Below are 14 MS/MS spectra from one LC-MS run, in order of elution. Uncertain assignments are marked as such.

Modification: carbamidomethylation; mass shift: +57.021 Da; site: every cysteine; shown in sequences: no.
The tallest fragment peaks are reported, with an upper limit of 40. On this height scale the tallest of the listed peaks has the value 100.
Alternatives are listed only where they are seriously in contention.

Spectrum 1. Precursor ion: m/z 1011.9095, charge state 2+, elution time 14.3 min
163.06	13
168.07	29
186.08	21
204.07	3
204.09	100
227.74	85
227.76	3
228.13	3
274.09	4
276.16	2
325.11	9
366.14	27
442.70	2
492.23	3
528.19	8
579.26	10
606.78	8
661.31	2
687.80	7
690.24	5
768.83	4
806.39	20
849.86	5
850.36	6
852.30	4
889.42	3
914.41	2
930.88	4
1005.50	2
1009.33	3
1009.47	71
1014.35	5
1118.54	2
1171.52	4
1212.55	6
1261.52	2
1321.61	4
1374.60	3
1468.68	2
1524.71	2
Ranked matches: {"NISSEEK carrying about 1216 Da of N-glycan of unsettled composition": "90%"}
Interpreted peaks: 204.09 = ox HexNAc, 1009.47 = Y1, 168.07 = ox HexNAc-2H2O, 366.14 = ox HexHexNAc, 186.08 = ox HexNAc-H2O, 806.39 = Y0, 579.26 = y5, 606.78 = Y2++, 528.19 = ox Hex2HexNAc, 687.80 = Y3++, 1212.55 = Y2, 850.36 = Y5++ isotope, 849.86 = Y5++, 768.83 = Y4++, 1374.60 = Y3, 228.13 = b2, 492.23 = y4, 276.16 = y2

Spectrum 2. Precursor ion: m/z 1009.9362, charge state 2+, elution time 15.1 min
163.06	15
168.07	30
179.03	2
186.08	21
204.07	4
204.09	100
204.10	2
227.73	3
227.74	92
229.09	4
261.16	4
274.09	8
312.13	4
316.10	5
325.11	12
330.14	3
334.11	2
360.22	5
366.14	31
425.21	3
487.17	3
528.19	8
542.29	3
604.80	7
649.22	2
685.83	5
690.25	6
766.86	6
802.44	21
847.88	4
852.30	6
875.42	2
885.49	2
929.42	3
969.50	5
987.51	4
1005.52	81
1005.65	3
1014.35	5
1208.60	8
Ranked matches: {"N[Glycan:HexNAc2Hex5]NTIVNK": "90%"}
PTMs: an N-glycan of composition HexNAc2Hex5 on N1
Theoretical neutral mass: 2017.8573 Da
Bonds covered: 4 of 6
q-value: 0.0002
Order taken from the database: N6-K7
Interpreted peaks: 204.09 = ox HexNAc, 1005.52 = Y1, 366.14 = ox HexHexNAc, 168.07 = ox HexNAc-2H2O, 186.08 = ox HexNAc-H2O, 802.44 = Y0, 1208.60 = Y2, 528.19 = ox Hex2HexNAc, 604.80 = Y2++, 766.86 = Y4++, 685.83 = Y3++, 360.22 = y3, 229.09 = b2, 312.13 = b3-H2O, 261.16 = y2, 847.88 = Y5++, 425.21 = b4-H2O, 542.29 = b5, 330.14 = b3

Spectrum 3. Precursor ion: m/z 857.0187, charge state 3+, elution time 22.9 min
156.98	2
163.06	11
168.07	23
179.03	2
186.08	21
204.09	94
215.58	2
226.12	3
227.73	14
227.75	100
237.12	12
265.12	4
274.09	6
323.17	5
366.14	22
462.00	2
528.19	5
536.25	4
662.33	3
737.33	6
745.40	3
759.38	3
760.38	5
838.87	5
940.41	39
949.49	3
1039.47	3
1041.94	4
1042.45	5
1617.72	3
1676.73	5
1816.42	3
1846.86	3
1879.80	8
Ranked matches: {"TYCSSELVSN[Glycan:HexNAc2Hex3]CTQK": "90%"}
PTMs: an N-glycan of composition HexNAc2Hex3 on N10
Theoretical neutral mass: 2568.0354 Da
Bonds covered: 4 of 13
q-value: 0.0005
Order taken from the database: T1-Y2, C3-E6, L7-V8, S9-N10, C11-K14
Interpreted peaks: 204.09 = ox HexNAc, 940.41 = b8, 168.07 = ox HexNAc-2H2O, 366.14 = ox HexHexNAc, 186.08 = ox HexNAc-H2O, 237.12 = a2, 1879.80 = Y1, 737.33 = y6, 838.87 = Y0++, 1676.73 = Y0, 1042.45 = Y2++ isotope, 528.19 = ox Hex2HexNAc, 265.12 = b2, 1041.94 = Y2++, 536.25 = y4, 949.49 = y8

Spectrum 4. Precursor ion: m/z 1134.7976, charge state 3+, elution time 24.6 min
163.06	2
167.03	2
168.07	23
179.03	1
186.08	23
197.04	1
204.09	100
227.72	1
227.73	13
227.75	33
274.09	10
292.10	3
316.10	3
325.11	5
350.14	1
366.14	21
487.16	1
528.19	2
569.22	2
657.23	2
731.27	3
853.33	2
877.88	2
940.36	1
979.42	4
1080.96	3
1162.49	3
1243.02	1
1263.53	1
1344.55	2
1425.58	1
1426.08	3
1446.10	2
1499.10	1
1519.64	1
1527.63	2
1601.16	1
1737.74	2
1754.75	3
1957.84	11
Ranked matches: {"GAVSILCNSSGNCQCK, glycosylated (about 1648 Da of glycan, composition uncertain)": "90%"}
Interpreted peaks: 204.09 = ox HexNAc, 186.08 = ox HexNAc-H2O, 168.07 = ox HexNAc-2H2O, 366.14 = ox HexHexNAc, 1957.84 = Y1, 979.42 = Y1++, 1754.75 = Y0, 1080.96 = Y2++, 528.19 = ox Hex2HexNAc, 1527.63 = y13, 877.88 = Y0++, 853.33 = y7, 940.36 = y8, 1243.02 = Y4++

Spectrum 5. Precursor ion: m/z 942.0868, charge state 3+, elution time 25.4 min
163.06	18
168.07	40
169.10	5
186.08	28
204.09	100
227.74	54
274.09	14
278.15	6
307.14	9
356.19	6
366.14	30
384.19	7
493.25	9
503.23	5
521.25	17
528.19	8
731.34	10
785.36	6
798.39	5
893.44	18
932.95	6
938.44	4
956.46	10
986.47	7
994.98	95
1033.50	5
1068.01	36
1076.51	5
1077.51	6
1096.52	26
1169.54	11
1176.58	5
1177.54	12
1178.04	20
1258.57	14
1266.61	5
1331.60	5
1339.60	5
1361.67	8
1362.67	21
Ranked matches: {"LNQASFHSAPNVNVCK carrying about 1038 Da of N-glycan of unsettled composition": "90%"}
Interpreted peaks: 204.09 = ox HexNAc, 994.98 = Y1++, 168.07 = ox HexNAc-2H2O, 1068.01 = Y1+Fuc++, 366.14 = ox HexHexNAc, 186.08 = ox HexNAc-H2O, 1096.52 = Y2++, 1178.04 = Y3++ isotope, 893.44 = Y0++, 1258.57 = Y4++, 1177.54 = Y3++, 1169.54 = Y2+Fuc++, 956.46 = b9, 731.34 = Y2+++, 307.14 = y2, 528.19 = ox Hex2HexNAc, 785.36 = Y3+++, 356.19 = b3, 798.39 = b7, 1266.61 = b12, 169.10 = internal AP, 1339.60 = Y5++, 938.44 = b9-H2O

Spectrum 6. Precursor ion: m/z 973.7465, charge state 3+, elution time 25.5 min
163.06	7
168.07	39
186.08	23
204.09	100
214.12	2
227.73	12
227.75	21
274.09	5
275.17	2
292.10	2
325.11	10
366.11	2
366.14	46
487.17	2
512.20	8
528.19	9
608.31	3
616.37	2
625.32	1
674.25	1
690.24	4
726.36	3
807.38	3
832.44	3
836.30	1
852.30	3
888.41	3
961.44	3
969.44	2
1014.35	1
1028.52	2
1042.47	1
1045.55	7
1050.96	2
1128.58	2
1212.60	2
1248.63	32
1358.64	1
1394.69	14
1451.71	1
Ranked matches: {"NVTDLVEGAK carrying about 1874 Da of N-glycan of unsettled composition": "90%"}
Interpreted peaks: 204.09 = ox HexNAc, 366.14 = ox HexHexNAc, 168.07 = ox HexNAc-2H2O, 1248.63 = Y1, 186.08 = ox HexNAc-H2O, 1394.69 = Y1+Fuc, 528.19 = ox Hex2HexNAc, 512.20 = ox HexHexNAcFuc, 1045.55 = Y0, 832.44 = y8, 888.41 = Y4++, 726.36 = Y2++, 807.38 = Y3++, 275.17 = y3, 616.37 = y6, 969.44 = Y5++, 214.12 = b2, 1451.71 = Y2, 625.32 = b6-NH3

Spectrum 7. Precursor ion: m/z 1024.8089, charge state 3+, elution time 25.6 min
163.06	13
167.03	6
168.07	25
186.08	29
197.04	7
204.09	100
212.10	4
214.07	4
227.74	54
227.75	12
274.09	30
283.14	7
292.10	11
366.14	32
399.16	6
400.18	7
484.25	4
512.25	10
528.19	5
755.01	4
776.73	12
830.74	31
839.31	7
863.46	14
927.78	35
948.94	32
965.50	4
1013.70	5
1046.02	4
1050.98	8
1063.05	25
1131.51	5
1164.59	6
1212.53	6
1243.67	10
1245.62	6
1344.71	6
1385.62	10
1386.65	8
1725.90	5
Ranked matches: unknown

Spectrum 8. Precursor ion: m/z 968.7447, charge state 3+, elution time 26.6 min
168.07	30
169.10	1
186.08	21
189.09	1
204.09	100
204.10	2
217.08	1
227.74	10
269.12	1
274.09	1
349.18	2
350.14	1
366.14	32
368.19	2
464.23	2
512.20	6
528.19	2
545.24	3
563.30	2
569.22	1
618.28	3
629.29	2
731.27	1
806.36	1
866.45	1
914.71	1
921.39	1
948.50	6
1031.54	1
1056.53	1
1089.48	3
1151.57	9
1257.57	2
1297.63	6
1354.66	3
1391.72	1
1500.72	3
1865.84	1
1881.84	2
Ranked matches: {"NATVVWMK plus an N-glycan near 1956 Da; its composition is open": "90%"}
Interpreted peaks: 204.09 = ox HexNAc, 366.14 = ox HexHexNAc, 168.07 = ox HexNAc-2H2O, 186.08 = ox HexNAc-H2O, 1151.57 = Y1, 1297.63 = Y1+Fuc, 512.20 = ox HexHexNAcFuc, 948.50 = Y0, 1354.66 = Y2, 1500.72 = Y2+Fuc, 464.23 = y3, 563.30 = y4, 528.19 = ox Hex2HexNAc, 368.19 = b4-H2O, 269.12 = b3-H2O

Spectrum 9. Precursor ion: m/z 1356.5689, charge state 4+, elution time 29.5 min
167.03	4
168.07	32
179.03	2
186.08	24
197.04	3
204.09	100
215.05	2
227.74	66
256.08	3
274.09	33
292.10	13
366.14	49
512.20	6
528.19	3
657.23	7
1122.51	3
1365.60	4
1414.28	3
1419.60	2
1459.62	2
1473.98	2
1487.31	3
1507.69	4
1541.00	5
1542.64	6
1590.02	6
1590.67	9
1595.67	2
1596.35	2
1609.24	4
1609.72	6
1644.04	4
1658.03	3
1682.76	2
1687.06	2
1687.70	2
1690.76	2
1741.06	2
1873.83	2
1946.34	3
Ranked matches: no peptide assigned

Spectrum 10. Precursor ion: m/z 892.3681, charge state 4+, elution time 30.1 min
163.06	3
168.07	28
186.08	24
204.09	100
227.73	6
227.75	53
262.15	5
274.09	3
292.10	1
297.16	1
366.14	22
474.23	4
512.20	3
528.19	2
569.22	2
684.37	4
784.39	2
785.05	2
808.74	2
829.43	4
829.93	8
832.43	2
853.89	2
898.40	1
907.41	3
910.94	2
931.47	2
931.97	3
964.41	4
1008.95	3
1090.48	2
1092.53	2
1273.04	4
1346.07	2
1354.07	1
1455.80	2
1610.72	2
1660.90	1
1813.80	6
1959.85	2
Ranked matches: {"FENQTCFPLPDSR, glycosylated (about 1956 Da of glycan, composition uncertain)": "90%"}
Interpreted peaks: 204.09 = ox HexNAc, 168.07 = ox HexNAc-2H2O, 186.08 = ox HexNAc-H2O, 366.14 = ox HexHexNAc, 1813.80 = Y1, 262.15 = y2, 684.37 = y6, 474.23 = y4, 1008.95 = Y2++, 907.41 = Y1++, 512.20 = ox HexHexNAcFuc, 1092.53 = y9, 1959.85 = Y1+Fuc, 1610.72 = Y0, 528.19 = ox Hex2HexNAc

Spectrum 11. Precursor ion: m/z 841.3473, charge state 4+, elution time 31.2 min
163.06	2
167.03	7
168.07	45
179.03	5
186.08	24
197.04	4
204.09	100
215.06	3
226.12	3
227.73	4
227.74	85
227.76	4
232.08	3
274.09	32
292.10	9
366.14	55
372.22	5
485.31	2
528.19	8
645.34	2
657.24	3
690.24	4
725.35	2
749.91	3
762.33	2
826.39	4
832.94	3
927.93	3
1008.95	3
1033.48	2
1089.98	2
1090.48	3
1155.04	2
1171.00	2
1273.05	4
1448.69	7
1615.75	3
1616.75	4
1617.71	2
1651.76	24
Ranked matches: {"N[Glycan:HexNAc4Hex5NeuAc1]STLCDLCIGPAK": "90%"}
PTMs: an N-glycan of composition HexNAc4Hex5NeuAc1 on N1
Theoretical neutral mass: 3361.3570 Da
Bonds covered: 4 of 12
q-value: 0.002
Order taken from the database: N1-L4, C5-L7, G10-K13
Interpreted peaks: 204.09 = ox HexNAc, 366.14 = ox HexHexNAc, 168.07 = ox HexNAc-2H2O, 274.09 = ox NeuAc-H2O, 186.08 = ox HexNAc-H2O, 1651.76 = Y1, 292.10 = ox NeuAc, 528.19 = ox Hex2HexNAc, 1448.69 = Y0, 372.22 = y4, 826.39 = Y1++, 1090.48 = Y4++ isotope, 226.12 = internal GPA, 657.24 = ox HexHexNAcNeuAc, 1008.95 = Y3++, 927.93 = Y2++, 1171.00 = Y5++, 645.34 = y6, 1033.48 = y9, 485.31 = y5, 1089.98 = Y4++

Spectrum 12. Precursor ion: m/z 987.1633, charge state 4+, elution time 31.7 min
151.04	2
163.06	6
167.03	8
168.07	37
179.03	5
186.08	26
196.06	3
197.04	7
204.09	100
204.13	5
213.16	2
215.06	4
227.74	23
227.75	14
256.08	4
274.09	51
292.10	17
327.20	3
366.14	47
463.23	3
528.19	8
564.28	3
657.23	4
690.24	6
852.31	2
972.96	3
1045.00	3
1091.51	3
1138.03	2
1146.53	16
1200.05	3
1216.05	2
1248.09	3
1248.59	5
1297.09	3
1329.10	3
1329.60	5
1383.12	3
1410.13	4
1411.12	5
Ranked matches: {"VINFYAGANQSM[Oxidation]NVTCVGK, glycosylated (about 1857 Da of glycan, composition uncertain)": "90%"}
Interpreted peaks: 204.09 = ox HexNAc, 274.09 = ox NeuAc-H2O, 366.14 = ox HexHexNAc, 168.07 = ox HexNAc-2H2O, 186.08 = ox HexNAc-H2O, 292.10 = ox NeuAc, 1146.53 = Y1++, 528.19 = ox Hex2HexNAc, 1329.60 = Y3++ isotope, 204.13 = y2, 657.23 = ox HexHexNAcNeuAc, 1410.13 = Y4++, 564.28 = y5, 1045.00 = Y0++, 463.23 = y4, 327.20 = b3, 1329.10 = Y3++, 213.16 = b2

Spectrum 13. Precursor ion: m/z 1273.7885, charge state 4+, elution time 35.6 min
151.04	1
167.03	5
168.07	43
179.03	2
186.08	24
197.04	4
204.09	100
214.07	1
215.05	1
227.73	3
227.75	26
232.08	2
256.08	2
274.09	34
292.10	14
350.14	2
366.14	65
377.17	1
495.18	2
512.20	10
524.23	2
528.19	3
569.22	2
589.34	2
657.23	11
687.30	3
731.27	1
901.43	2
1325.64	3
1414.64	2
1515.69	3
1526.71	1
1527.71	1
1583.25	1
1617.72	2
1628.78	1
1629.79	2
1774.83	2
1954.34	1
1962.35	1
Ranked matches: unassigned

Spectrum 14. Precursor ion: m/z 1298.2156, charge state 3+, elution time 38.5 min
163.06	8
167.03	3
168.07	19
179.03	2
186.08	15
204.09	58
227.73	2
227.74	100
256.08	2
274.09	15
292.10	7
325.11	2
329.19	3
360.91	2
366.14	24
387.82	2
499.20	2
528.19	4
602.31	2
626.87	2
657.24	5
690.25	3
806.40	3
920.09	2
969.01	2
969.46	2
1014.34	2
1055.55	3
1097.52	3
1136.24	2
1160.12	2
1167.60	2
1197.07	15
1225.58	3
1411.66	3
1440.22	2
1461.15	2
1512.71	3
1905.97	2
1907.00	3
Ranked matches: {"VYNSTLTWQQYGFLCGPR with an N-glycan of about 1703 Da, composition not settled": "90%"}
Interpreted peaks: 204.09 = ox HexNAc, 366.14 = ox HexHexNAc, 168.07 = ox HexNAc-2H2O, 1197.07 = Y1++, 186.08 = ox HexNAc-H2O, 528.19 = ox Hex2HexNAc, 1097.52 = y9, 806.40 = y7, 1225.58 = y10, 329.19 = y3, 1512.71 = y12, 1411.66 = y11, 920.09 = Y3+++, 602.31 = y5, 969.46 = y8

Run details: Protein cleavage by trypsin. Fragmented by HCD.